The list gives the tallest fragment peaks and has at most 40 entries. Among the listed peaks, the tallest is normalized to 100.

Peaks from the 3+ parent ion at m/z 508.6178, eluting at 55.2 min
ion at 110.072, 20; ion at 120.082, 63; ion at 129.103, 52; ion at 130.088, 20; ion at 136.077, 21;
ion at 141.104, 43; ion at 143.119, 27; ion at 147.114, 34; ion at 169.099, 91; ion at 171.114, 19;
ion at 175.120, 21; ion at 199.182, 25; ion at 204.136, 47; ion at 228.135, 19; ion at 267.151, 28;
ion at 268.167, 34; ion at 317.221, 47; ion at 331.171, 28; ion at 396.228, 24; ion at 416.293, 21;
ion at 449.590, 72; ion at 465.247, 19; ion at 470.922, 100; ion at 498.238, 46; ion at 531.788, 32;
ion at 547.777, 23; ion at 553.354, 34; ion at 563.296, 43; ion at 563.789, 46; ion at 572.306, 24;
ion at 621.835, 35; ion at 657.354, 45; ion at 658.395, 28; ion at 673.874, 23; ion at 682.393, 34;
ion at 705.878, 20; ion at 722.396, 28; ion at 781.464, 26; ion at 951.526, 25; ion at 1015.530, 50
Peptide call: IPAVQSM[Oxidation]VEHVLGK
Reliability: 0.99
Chemical formula: C67H114N18O20S | Precursor error: +9.1 ppm | Share of listed intensity explained: 54% | Bonds covered: 12 of 13 | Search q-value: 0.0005 | Order not shown by the fragments: S6-M7
Fragment ions: 147.114 is y1, 204.136 is y2, 317.221 is y3, 416.293 is y4, 553.354 is y5, 682.393 is y6, 781.464 is y7, 1015.530 is y9, 572.306 is y10^2, 621.835 is y11^2, 657.354 is y12^2, 705.878 is y13^2, 470.922 is y13^3, 129.103 is y1-H2O, 130.088 is y1-NH3, 563.296 is y10-H2O^2, 563.789 is y10-NH3^2, 268.167 is int(PAV), 396.228 is int(PAVQ), 465.247 is int(VEHV), 110.072 is immonium H

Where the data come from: Protease for the digest: trypsin. Instrument: Orbitrap Fusion Lumos; fragmentation: HCD.